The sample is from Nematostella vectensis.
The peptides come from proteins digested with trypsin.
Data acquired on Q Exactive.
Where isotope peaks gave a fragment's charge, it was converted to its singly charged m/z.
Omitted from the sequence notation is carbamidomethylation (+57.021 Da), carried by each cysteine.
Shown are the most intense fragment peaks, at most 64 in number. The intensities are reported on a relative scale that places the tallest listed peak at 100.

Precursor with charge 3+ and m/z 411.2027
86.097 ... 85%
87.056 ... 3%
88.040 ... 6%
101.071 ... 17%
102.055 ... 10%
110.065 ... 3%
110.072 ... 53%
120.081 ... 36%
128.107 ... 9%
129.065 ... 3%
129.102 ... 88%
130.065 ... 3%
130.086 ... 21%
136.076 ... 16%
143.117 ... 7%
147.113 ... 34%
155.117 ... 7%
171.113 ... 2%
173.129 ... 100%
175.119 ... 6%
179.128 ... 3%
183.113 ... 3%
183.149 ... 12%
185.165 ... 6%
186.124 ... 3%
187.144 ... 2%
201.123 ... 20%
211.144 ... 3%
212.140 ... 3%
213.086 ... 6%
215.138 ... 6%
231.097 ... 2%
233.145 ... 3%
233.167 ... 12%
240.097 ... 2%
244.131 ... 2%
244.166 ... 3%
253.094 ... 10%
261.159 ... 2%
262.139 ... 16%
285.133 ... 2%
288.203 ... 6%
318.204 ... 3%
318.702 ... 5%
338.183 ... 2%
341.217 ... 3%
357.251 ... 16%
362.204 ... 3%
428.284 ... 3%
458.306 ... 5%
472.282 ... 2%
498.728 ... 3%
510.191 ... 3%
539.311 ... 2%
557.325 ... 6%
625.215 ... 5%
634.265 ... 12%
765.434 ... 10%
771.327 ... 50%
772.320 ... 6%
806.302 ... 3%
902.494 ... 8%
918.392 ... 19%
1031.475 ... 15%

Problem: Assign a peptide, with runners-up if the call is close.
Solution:
* TVLFHDQEDK - 0.99

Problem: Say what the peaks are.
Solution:
86.097  immonium L/I
88.040  immonium D
101.071  immonium Q
102.055  immonium E
110.072  immonium H
120.081  immonium F
129.102  y1-H2O
130.086  y1-NH3
147.113  y1
173.129  a2
183.113  b2-H2O
201.123  b2
244.131  y2-H2O
253.094  int(HD)
261.159  int(LF)
262.139  y2
285.133  int(FH)
510.191  int(HDQE)
634.265  y5
771.327  y6
918.392  y7
1031.475  y8

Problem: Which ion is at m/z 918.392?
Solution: m/z 918.392 is due to y7, that is, the last 7 residues (FHDQEDK), charge 1+.

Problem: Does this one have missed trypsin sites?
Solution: No missed sites.

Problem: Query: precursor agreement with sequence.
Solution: The expected m/z is 411.2033, making the error -1.5 ppm.